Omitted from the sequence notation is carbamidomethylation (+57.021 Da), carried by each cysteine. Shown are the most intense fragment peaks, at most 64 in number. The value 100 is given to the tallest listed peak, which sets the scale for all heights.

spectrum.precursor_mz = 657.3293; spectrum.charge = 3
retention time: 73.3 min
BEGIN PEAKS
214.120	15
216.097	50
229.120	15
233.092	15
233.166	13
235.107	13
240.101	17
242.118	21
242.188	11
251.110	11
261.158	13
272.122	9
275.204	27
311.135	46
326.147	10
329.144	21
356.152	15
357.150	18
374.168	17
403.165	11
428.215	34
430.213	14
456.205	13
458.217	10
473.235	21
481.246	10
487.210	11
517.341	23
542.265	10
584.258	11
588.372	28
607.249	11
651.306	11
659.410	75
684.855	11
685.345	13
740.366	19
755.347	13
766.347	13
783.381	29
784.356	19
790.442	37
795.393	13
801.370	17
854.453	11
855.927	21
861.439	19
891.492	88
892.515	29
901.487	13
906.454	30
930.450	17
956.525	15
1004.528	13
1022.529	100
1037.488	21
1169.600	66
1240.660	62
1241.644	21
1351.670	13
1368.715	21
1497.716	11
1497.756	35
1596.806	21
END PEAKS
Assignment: SATNVEQAFMTMAAEIKK
P(correct): 99%
Could also be: none
Chemical formula: C84H140N22O28S2
Theoretical neutral mass: 1968.9649 Da
Precursor error: +0.6 ppm
Cleavages seen: 14 of 17
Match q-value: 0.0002
Neutral mass: 1968.966 Da
Peaks accounted for:
y9: 1022.53
y8: 891.49
y6: 659.41
y10: 1169.60
y11: 1240.66
TN internal: 216.10
EQA-H2O internal: 311.14
y7: 790.44
y13: 1497.76
VEQA internal: 428.22
y16++: 906.45
y5: 588.37
y2: 275.20
y4: 517.34
EQA internal: 329.14
b3-H2O: 242.12
b5: 473.24
y14: 1596.81
y12: 1368.72
y15++: 855.93
b8-NH3: 784.36
y13-H2O++: 740.37
b4: 374.17
b8: 801.37
b9-H2O: 930.45
NV internal: 214.12
VE internal: 229.12
b4-H2O: 356.15
b5-NH3: 456.21
y9-H2O: 1004.53
y12-NH3: 1351.67
MAAE internal: 403.17
b6-H2O: 584.26
y12++: 684.86
IK internal: 242.19
AAE internal: 272.12

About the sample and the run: Species sampled: Oncorhynchus mykiss. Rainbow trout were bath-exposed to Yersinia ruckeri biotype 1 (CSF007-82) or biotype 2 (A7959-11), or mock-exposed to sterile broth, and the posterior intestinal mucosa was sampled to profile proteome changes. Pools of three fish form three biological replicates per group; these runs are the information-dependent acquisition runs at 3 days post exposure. Experimental condition: material: posterior intestinal mucosa; treatment: Yersinia ruckeri biotype 2 (A7959-11) bath exposure; time: 3 days post exposure; extract: FASP tryptic digest. Proteolytic enzyme: trypsin. These spectra were measured on TripleTOF 5600.